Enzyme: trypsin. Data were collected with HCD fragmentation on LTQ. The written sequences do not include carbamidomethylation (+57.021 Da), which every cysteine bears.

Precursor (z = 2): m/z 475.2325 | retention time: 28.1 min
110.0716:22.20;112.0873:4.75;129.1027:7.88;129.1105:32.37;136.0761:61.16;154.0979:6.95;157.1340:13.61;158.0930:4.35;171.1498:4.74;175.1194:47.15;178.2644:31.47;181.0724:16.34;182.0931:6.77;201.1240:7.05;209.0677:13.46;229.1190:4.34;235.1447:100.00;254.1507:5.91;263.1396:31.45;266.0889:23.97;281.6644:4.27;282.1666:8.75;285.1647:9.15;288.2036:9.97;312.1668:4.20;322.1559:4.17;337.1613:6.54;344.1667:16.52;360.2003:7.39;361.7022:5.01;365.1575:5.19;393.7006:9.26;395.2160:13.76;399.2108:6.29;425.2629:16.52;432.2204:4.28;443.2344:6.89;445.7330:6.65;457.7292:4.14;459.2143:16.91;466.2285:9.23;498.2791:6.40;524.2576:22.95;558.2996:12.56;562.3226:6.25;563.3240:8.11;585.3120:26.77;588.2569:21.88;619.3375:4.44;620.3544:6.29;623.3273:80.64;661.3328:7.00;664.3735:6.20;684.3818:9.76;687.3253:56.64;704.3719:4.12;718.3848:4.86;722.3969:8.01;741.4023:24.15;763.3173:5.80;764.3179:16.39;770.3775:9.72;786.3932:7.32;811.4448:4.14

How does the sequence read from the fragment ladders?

For the precursor at m/z 475.2325 in charge state 2+, the neutral mass is 948.450 Da.

y series (read from the C-terminus; start 19.018, water plus a proton):
y1 175.1194: +156.1016 = R
y2 322.1559: +147.0365 = M(+15.99)
y3 459.2143: +137.0584 = H
y4 588.2569: +129.0426 = E
y5 687.3253: +99.0684 = V
y6 786.3932: +99.0679 = V
From the final y ion to the full peptide (MH+): 163.06 = Y

This spectrum was matched to YVVEHM[+15.9949]R, which has a computed mass of 948.449 Da.

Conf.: 99%
Matched peaks: [(110.0716, "imm(H)"), (112.0873, "imm(R-NH3)"), (136.0761, "imm(Y)"), (158.0930, "y(1)-NH3"), (175.1194, "y(1)"), (201.1240, "internal VE-CO"), (229.1190, "internal VE"), (235.1447, "a(2)"), (263.1396, "b(2)"), (312.1668, "y(5)-CH4SO²⁺"), (322.1559, "y(2)"), (344.1667, "y(5)²⁺"), (361.7022, "y(6)-CH4SO²⁺"), (393.7006, "y(6)²⁺"), (395.2160, "y(3)-CH4SO"), (443.2344, "prec-CH4SO²⁺"), (459.2143, "y(3)"), (466.2285, "prec-H2O²⁺"), (524.2576, "y(4)-CH4SO"), (588.2569, "y(4)"), (623.3273, "y(5)-CH4SO"), (687.3253, "y(5)"), (722.3969, "y(6)-CH4SO"), (786.3932, "y(6)")]